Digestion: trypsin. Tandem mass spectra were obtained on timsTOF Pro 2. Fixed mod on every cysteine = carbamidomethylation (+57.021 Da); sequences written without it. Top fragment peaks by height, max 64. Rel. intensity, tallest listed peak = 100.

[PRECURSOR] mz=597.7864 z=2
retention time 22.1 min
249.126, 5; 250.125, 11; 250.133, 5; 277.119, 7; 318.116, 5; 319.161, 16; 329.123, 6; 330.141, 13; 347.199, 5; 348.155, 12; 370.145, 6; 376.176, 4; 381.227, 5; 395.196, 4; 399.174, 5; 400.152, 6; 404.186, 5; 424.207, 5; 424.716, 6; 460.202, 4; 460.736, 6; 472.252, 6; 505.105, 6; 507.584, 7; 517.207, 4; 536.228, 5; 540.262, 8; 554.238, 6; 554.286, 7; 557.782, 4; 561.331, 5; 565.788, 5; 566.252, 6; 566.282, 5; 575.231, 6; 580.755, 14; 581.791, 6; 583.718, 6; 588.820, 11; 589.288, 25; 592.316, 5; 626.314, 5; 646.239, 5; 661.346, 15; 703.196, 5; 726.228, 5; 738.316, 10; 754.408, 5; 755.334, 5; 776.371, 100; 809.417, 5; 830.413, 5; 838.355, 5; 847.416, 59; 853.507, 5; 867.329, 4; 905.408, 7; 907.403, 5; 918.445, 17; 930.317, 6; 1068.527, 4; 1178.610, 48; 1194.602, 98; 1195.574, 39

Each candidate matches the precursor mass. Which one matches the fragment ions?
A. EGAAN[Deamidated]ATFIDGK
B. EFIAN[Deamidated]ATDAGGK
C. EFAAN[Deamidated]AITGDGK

EFAAN[Deamidated]AITGDGK (C).

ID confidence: 99%
Explained peaks: y3 at 319.161; y4 at 376.176; y7 at 661.346; y8 at 776.371; y9 at 847.416; y9(2+) at 424.207; y10 at 918.445; b2 at 277.119; b3 at 348.155; y5-NH3 at 460.202; b3-H2O at 330.141; a2 at 249.126